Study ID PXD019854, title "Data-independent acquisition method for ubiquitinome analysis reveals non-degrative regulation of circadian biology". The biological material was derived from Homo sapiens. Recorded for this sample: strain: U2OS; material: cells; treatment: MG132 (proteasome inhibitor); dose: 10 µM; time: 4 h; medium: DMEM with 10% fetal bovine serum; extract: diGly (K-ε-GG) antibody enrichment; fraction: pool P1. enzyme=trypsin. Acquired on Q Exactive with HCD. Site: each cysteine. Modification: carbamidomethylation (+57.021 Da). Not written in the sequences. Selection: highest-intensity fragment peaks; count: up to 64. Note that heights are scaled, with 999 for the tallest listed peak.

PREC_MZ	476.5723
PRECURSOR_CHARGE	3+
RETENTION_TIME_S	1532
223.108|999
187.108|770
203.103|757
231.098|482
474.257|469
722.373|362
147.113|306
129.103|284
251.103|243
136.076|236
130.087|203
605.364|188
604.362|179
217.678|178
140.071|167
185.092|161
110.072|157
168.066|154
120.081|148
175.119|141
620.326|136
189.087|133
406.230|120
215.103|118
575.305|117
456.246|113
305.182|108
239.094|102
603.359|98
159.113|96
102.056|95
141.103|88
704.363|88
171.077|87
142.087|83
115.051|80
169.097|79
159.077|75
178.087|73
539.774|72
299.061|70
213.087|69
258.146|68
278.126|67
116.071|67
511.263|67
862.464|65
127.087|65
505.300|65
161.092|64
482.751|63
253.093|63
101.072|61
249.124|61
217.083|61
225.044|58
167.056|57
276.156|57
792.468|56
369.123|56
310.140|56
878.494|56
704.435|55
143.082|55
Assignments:
ion	m/z
y1+ +K	147.113
y3+ +SA	305.182
y4+ +T	406.230
y5+ +V	505.300
y6+ +D	620.326
y7+ +K(gg)	862.464
y9++ +SE	539.774
b2+ +SY	251.103
y1-H2O+	129.103
y1-NH3+	130.087
a2+	223.108
imm E	102.056
imm Y	136.076
Putative peptide: SYVSEK(gg)DVTSAK (prob. 99%)
PTMs: a diglycine remnant of ubiquitin on K6
Calculated mass: 1426.6940 Da
Error: +0.8 ppm
Bonds covered: 8 of 11
Measured neutral mass: 1426.695 Da
Order not shown by the fragments: S1-Y2, S4-E5, S10-A11